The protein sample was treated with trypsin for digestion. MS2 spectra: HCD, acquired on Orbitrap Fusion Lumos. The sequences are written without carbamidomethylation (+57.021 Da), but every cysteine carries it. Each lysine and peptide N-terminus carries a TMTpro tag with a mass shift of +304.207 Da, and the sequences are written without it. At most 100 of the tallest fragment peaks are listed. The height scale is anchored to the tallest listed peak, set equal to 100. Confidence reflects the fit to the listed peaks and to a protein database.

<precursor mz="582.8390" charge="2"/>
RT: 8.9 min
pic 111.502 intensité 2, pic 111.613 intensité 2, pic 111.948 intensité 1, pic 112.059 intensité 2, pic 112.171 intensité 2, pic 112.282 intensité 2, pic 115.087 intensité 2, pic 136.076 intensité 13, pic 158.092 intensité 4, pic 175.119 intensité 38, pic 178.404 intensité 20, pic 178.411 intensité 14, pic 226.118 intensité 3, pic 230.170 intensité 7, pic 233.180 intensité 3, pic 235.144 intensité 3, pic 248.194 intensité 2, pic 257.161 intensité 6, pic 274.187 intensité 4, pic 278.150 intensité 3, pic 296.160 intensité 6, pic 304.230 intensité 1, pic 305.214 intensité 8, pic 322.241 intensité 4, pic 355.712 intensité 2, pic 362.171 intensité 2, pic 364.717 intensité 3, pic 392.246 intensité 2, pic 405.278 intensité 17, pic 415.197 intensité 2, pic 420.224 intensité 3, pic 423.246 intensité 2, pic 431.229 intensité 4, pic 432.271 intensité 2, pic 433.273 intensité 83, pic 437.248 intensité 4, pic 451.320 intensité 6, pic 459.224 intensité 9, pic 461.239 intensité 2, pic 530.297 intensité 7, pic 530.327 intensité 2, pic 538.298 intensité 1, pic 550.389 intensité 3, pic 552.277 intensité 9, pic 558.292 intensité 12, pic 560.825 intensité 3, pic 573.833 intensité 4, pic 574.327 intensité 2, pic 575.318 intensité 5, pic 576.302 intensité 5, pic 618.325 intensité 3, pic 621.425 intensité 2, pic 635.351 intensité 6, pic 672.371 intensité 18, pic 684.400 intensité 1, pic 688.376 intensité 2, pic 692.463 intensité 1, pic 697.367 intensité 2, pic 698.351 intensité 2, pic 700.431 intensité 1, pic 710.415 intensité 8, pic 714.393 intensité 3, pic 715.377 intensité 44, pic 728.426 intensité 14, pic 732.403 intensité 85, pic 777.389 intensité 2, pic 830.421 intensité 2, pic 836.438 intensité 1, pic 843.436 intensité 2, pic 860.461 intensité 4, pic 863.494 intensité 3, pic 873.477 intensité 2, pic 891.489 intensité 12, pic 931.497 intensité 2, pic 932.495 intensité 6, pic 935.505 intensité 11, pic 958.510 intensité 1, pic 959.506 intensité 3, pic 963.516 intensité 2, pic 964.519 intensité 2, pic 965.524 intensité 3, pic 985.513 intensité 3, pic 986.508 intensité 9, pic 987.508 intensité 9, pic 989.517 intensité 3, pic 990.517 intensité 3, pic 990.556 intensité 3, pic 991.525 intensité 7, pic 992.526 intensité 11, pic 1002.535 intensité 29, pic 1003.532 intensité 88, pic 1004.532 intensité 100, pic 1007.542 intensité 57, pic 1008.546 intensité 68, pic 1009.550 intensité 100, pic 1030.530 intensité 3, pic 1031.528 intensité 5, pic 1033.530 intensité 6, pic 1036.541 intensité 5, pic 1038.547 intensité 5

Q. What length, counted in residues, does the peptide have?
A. It contains 7 residues.

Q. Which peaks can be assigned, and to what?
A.
175.119  y1
274.187  y2
437.248  y3
538.298  y4
635.351  y5
732.403  y6
433.273  b1
530.327  b2
728.426  b4
891.489  b5
990.556  b6
158.092  y1-NH3
257.161  y2-NH3
420.224  y3-NH3
618.325  y5-NH3
714.393  y6-H2O
715.377  y6-NH3
710.415  b4-H2O
873.477  b5-H2O
405.278  a1
700.431  a4
863.494  a5
573.833  parent-H2O++
574.327  parent-NH3++
278.150  PPT-H2O internal
296.160  PPT internal
362.171  PTY internal
459.224  PPTY internal
461.239  PTYV internal
558.292  PPTYV internal
136.076  immonium Y
305.214  tag ion

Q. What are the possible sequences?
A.
1) QPPTYVR (0.99)